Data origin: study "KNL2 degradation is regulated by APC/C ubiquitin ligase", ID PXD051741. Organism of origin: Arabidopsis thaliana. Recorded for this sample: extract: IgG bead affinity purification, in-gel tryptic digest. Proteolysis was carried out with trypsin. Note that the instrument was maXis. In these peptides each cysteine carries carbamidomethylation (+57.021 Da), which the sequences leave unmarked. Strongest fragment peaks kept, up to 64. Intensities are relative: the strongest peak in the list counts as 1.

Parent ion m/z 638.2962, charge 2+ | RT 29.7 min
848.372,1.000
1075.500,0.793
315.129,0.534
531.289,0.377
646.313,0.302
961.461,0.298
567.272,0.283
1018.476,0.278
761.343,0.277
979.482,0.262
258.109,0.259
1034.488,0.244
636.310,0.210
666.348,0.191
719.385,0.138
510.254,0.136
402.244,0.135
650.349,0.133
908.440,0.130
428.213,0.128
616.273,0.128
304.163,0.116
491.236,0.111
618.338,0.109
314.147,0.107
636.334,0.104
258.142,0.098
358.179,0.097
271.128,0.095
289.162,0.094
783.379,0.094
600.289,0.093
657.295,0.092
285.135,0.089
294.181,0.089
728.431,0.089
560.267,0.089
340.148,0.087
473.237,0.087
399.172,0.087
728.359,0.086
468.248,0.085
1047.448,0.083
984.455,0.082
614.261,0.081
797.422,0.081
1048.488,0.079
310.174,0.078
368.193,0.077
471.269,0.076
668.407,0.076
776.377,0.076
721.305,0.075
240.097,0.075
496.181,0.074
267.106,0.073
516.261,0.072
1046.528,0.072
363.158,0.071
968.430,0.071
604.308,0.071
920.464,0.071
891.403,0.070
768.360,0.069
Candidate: (+26.02)-SSGGLSDDEINR
ID confidence: high, 90%
Other candidates: none
Mass error: +3.1 ppm
Cleavages seen: 9 of 11
Observed mass: 1274.578 Da
Order not fixed by the main ion series: S1-S2, N11-R12
Annotated peaks: 848.372 -> y7 | 1075.500 -> y10 | 315.129 -> b4 | 531.289 -> y4 | 646.313 -> y5 | 961.461 -> y8 | 1018.476 -> y9 | 761.343 -> y6 | 258.109 -> b3 | 402.244 -> y3 | 428.213 -> b5 | 289.162 -> y2 | 240.097 -> b3-H2O